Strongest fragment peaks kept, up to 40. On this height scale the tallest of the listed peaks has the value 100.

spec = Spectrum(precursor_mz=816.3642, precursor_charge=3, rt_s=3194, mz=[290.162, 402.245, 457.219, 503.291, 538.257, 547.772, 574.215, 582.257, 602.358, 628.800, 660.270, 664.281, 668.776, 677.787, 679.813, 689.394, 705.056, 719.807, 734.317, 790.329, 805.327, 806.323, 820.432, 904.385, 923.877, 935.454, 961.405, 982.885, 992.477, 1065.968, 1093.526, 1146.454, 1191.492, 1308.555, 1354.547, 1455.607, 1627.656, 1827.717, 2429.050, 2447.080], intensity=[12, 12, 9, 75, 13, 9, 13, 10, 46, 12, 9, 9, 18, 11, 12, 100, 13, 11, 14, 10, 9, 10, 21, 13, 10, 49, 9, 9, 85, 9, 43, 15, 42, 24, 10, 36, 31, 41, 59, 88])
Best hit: TKDC[+57.0215]LDGNGETYTGDMSVTLGGR
Probability: 0.99
Calculated monoisotopic mass: 2446.0741 Da; Precursor mass error: -1.3 ppm; Matched intensity: 75%; Order not shown by the fragments: T1-G7, E10-T11, L20-R23
Marked peaks:
402.245,y4
503.291,y5
538.257,y11-H2O++
602.358,y6
628.800,y12++
668.776,b12-H2O++
677.787,b12++
689.394,y7
790.329,b7
805.327,b15-H2O++
820.432,y8
904.385,b8
935.454,y9
961.405,b9
992.477,y10
1093.526,y11
1191.492,b11
1354.547,b12
1455.607,b13
1627.656,b15
1827.717,b17-H2O
2447.080,precursor

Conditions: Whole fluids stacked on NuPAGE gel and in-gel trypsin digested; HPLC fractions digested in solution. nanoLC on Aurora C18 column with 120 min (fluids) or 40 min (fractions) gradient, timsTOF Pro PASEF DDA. Digested with trypsin. Spectra from timsTOF Pro.